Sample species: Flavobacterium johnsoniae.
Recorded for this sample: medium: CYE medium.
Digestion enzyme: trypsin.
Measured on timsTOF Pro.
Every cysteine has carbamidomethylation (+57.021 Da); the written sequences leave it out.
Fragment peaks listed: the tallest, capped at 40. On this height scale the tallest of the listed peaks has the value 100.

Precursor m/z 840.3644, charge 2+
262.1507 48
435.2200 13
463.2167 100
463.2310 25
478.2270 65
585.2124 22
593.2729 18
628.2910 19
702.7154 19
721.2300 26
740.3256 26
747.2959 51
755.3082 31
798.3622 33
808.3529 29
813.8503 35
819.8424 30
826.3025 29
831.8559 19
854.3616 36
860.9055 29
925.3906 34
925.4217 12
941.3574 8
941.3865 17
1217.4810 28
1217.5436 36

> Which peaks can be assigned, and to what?
262.15 (y2 +SR), 478.23 (y4 +SE), 854.36 (y7 +DFN), 925.39 (y8 +A), 755.31 (y12++), 463.22 (b4), 941.39 (b8), 808.35 (b7-H2O), 435.22 (a4)

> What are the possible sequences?
AVYEYEADFNSESR
Confidence in the match: 99%